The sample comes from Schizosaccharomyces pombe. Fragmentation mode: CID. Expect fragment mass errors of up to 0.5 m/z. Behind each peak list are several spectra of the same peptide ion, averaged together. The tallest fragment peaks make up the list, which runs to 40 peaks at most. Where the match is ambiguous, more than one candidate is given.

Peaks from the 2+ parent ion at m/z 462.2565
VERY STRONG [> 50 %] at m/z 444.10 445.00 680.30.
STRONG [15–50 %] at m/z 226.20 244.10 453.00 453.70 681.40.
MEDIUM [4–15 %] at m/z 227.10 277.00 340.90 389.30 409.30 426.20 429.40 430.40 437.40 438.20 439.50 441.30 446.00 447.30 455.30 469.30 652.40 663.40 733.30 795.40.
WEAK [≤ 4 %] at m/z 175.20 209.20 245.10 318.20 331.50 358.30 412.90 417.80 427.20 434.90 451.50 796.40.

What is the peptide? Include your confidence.
SRPQPNPK (0.99)

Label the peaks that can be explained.
b2 or y2 = 244.10 | y6^2 or b6^2 = 340.90 | y3 = 358.30 | y4-NH3 = 438.20 | a4 = 441.30 | prec-H2O^2 = 453.00 | y4 = 455.30 | b4 = 469.30 | a6 = 652.40 | y6 = 680.30 | y6+i = 681.40

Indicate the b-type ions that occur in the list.
b4.

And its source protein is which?
Probable rRNA-processing protein ebp2 (ebp2, O13802), residues 272 to 279.

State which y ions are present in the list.
y3, y4 and y6.

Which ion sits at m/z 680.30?
For m/z 680.30, the assignment is y6: the last 6 residues (PQPNPK), charge 1+.